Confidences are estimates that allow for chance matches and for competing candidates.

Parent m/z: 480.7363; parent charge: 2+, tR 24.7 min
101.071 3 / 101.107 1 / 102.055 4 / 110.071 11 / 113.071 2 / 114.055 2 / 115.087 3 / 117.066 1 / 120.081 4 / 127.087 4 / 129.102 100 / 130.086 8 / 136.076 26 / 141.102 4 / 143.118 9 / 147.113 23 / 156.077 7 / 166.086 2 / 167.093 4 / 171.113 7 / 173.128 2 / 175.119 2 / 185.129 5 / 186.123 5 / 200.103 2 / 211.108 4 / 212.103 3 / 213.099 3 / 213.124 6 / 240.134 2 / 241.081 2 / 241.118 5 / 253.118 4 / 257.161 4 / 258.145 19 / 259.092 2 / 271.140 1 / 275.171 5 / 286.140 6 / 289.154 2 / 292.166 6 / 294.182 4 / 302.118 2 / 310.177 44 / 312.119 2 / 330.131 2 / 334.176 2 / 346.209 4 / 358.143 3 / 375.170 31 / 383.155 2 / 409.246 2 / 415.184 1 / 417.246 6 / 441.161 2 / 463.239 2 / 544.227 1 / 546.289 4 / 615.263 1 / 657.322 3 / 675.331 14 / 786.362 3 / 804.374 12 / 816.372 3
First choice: [Carbamidomethyl]-VEEEAAQK (0.90)
Modifications: carbamidomethylation on the N-terminus
Calculated mass: 959.4560 Da
Mass error: +2.1 ppm
Matched intensity: 51%
Bond coverage: 7 of 7
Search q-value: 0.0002
From protein: Myosin-9 (MYH9, P35579)
Location: 1092-1099
Organism: Homo sapiens
Neutral mass: 959.458 Da
Fragment matches: imm(Q) 101.071 | imm(K) 101.107 | imm(E) 102.055 | a1 129.102 | y1-NH3 130.086 | y1 147.113 | int. AQ 200.103 | int. EE-H2O 241.081 | y2-H2O 257.161 | a2 258.145 | int. EE 259.092 | int. AAQ 271.140 | y2 275.171 | b2 286.140 | int. EEA-H2O 312.119 | int. EEA 330.131 | y3 346.209 | b3 415.184 | y4 417.246 | b4 544.227 | y5 546.289 | b5 615.263 | y6-H2O 657.322 | y6 675.331 | y7-H2O 786.362 | y7 804.374

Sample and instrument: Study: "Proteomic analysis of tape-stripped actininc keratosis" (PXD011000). Sample species: Homo sapiens. Recorded for this sample: material: skin stratum corneum (tape strip); clinical group: actinic keratosis lesion. The protease here was trypsin. Acquisition details: instrument Q Exactive, fragmentation HCD.